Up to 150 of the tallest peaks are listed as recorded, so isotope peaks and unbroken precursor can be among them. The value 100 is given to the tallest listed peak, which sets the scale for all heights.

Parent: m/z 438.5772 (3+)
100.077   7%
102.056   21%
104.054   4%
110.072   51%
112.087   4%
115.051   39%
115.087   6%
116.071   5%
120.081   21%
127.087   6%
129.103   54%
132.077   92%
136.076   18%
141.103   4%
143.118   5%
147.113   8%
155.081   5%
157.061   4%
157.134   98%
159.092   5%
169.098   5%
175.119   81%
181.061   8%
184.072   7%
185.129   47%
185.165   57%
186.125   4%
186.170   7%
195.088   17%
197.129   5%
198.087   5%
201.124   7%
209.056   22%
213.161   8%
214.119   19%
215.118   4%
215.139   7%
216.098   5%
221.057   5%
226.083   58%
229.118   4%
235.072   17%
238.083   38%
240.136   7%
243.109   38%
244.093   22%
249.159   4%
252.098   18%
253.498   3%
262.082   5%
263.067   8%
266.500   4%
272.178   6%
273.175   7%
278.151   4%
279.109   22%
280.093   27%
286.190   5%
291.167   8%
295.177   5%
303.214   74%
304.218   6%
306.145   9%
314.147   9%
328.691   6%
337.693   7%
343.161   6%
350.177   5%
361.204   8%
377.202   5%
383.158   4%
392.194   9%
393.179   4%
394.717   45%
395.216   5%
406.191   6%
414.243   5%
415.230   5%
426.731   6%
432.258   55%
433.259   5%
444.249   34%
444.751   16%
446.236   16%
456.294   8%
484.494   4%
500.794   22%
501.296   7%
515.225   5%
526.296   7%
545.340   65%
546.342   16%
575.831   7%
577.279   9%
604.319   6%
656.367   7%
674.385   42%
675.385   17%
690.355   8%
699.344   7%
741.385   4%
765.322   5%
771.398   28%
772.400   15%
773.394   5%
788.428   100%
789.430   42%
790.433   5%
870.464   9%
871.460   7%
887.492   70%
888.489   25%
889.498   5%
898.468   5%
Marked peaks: y1+ +R (175.12) | y2+ +K (303.21) | y3+ +E (432.26) | y4+ +I (545.34) | y4++ (273.18) | y5+ +E (674.39) | y5++ (337.69) | y6+ +N (788.43) | y6++ (394.72) | y7+ +V (887.49) | y7++ (444.25) | y8++ +I (500.79) | b2+ +NQ (243.11) | b3+ +A (314.15) | b5+ +IV (526.30) | y2-NH3+ (286.19) | y3-H2O+ (414.24) | y3-NH3+ (415.23) | y5-H2O+ (656.37) | y5-H2O++ (328.69) | y6-NH3+ (771.40) | y7-NH3+ (870.46) | b2-NH3+ (226.08) | a2+ (215.12) | internal-AI-CO (157.13) | internal-AI (185.13) | internal-IV-CO (185.17) | internal-VN-CO (186.13) | internal-IV (213.16) | internal-VN (214.12) | internal-NE-CO (216.10) | internal-NE (244.09) | internal-VNE (343.16) | imm E (102.06) | imm R-NH3 (112.09) | internal-IV-CO isotope (186.17) | y2+ isotope (304.22) | y6++ isotope (395.22) | y3+ isotope (433.26) | y7++ isotope (444.75) | y8++ isotope (501.30) | y4+ isotope (546.34) | y5+ isotope (675.39) | y6-NH3+ isotope (772.40) | y6+ isotope (789.43) | y6+ 2nd isotope (790.43) | y7-NH3+ isotope (871.46) | y7+ isotope (888.49) | y7+ 2nd isotope (889.50)
Putative peptide: NQAIVNEIEKR, near certain, 99%
Modified residues: none
Chemical formula: C55H96N18O19
Precursor mass error: -0.1 ppm
Matched intensity: 63%
Backbone bonds with an ion: 9 of 10
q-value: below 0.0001
From protein: ATP synthase subunit d, mitochondrial (atp7, Q7SI16)
Location: 64-74
Protein's organism: Neurospora crassa
Stretches of unproven order: N1-Q2

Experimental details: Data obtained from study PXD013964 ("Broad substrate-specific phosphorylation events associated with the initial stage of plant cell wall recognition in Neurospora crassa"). Source organism: Neurospora crassa. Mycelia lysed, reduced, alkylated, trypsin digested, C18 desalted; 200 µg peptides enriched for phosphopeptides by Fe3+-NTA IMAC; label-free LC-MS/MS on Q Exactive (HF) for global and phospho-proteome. Sample details: strain: FGSC 2489; genotype: wild type; medium: Vogel's salts, pre-grown on 2% sucrose; treatment: cellobiose; dose: 0.5%; time: 2 minute. Cleavage enzyme: trypsin.